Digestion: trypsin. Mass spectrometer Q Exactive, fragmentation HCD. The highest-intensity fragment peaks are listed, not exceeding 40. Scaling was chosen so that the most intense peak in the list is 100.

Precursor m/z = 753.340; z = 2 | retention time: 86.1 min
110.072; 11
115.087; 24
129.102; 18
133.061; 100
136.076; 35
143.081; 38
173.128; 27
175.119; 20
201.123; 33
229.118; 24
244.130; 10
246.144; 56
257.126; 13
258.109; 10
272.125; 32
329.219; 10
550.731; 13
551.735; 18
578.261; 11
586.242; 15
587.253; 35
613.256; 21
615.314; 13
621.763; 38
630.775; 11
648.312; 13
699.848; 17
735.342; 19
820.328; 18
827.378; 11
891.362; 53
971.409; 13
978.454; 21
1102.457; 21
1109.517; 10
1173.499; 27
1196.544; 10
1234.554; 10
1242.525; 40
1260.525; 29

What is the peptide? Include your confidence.
AAEYM(ox)THAPNASIN
Probability: 98%
Other possibilities: n/a

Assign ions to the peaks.
ion	m/z
y1+	133.061
y2+	246.144
b8+	891.362
b12-H2O+	1242.525
b12-H2O++	621.763
b2+	143.081
Y immonium	136.076
b11++	587.253
SI internal	201.123
b3+	272.125
b12+	1260.525
b11+	1173.499
SI-CO internal	173.128
y2-NH3+	229.118
a2+	115.087
b10+	1102.457
b10++	551.735
b7+	820.328
y6+	615.314
b12++	630.775
H immonium	110.072
y11+	1234.554
a3+	244.130

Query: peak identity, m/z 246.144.
The peak at m/z 246.144 is y2+: the last 2 residues (IN), charge 1+.

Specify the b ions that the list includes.
b2, b3, b7, b8, b10, b11 and b12.